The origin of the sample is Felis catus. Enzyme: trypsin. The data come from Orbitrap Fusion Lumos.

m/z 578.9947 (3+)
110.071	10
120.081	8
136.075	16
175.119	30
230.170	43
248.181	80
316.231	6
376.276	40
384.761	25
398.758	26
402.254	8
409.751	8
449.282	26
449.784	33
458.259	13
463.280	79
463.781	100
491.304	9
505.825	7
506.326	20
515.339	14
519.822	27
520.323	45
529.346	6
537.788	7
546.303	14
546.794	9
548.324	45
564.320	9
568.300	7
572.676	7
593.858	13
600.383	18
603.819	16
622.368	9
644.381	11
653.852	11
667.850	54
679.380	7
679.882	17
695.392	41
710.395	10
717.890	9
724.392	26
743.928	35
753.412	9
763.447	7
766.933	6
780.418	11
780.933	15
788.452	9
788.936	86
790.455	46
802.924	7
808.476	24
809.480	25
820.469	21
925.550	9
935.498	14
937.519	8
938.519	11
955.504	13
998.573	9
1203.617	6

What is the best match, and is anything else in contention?
(tmt)-ATIERDGYAQILR - 99%

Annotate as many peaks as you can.
136.075,imm. Y
175.119,y1
230.170,whole tag
402.254,b2
458.259,b6(2+)
515.339,b3
529.346,y4
537.788,y9-NH3(2+)
546.303,y9(2+)
568.300,b8(2+)
600.383,y5
603.819,b9(2+)
644.381,b4
667.850,b10(2+)
717.890,y12(2+)
724.392,b11(2+)
763.447,y6
780.933,b12(2+)
820.469,y7
935.498,y8
955.504,b7-NH3
1203.617,y10-NH3

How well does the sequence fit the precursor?
Calc. m/z 578.9949, error -0.3 ppm.